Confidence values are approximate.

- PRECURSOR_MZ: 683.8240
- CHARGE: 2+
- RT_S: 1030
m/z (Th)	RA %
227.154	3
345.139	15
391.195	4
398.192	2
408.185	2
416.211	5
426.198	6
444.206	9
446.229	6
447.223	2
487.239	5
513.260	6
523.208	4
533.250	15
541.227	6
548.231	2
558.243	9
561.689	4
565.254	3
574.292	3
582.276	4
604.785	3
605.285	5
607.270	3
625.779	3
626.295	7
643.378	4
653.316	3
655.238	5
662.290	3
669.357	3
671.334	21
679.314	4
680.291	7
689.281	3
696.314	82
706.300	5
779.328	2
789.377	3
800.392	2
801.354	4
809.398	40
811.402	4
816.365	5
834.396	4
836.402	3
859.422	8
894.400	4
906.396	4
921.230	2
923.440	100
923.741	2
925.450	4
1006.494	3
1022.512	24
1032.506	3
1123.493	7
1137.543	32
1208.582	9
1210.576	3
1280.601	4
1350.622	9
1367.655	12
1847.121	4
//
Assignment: SAADVNIYSSDPK 99%
Modifications: none | Formula: C58H91N15O23 | Share of listed intensity explained: 69% | Backbone bonds with an ion: 9 of 12 | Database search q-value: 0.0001 | Observed mass: 1365.633 Da | Specificity: one end was not made by the enzyme | Order taken from the database: S1-A2, S10-D11, P12-K13
Ions assigned: 446.23 [y4], 533.25 [y5 +S], 696.31 [y6 +Y], 809.40 [y7 +I], 923.44 [y8 +N], 1022.51 [y9 +V], 1137.54 [y10 +D], 1208.58 [y11 +A], 604.79 [y11 2+], 345.14 [b4], 444.21 [b5 +V], 558.24 [b6 +N], 671.33 [b7 +I], 834.40 [b8 +Y], 1123.49 [b11 +SSD], 426.20 [b5-H2O], 541.23 [b6-NH3], 653.32 [b7-H2O], 416.21 [a5], 391.20 [int NIY]

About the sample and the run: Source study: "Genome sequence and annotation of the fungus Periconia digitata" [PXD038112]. Source organism: Periconia digitata. Recorded for this sample: strain: Y3 (CNCM I-4278); material: mycelium. Cleavage enzyme: trypsin. Analysis was carried out on timsTOF Pro.